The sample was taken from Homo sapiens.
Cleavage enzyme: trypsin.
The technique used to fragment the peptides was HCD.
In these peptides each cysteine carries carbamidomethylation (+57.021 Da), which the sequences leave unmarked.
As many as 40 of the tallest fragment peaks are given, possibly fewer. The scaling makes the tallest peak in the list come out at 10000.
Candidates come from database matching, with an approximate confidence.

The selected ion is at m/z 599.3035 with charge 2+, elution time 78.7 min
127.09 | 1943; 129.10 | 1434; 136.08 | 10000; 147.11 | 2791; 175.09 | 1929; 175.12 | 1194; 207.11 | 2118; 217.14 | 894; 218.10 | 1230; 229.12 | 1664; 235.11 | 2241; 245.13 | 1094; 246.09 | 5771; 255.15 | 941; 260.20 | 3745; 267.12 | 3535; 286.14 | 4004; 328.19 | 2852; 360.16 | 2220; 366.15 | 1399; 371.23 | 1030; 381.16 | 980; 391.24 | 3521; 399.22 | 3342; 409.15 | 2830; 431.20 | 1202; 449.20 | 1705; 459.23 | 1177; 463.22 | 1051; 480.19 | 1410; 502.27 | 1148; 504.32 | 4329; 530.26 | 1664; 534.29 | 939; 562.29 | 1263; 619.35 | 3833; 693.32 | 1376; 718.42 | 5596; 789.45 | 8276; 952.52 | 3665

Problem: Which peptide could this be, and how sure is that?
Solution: (+43.01)-AMYAVDLMLK (prob. 99%)

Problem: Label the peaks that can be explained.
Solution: y1-H2O at 129.10, imm(Y) at 136.08, y1 at 147.11, internal YA-CO at 207.11, internal LM-CO at 217.14, a2 at 218.10, internal DL at 229.12, internal YA at 235.11, internal LM at 245.13, b2 at 246.09, y2 at 260.20, internal AVD at 286.14, internal VDL at 328.19, internal DLM at 360.16, internal MYA at 366.15, a3 at 381.16, y3 at 391.24, internal AVDL at 399.22, b3 at 409.15, internal YAVD at 449.20, internal VDLM at 459.23, b4 at 480.19, y4 at 504.32, y5 at 619.35, y6 at 718.42, y7 at 789.45, y8 at 952.52

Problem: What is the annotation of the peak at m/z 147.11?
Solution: The m/z 147.11 peak is y1, meaning the last residue (K), charge 1+.

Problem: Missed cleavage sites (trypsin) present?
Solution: No, none.

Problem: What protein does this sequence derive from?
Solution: Tubulin--tyrosine ligase-like protein 12 (TTLL12, Q14166), residues 579 to 588.

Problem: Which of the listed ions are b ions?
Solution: b2, b3 and b4.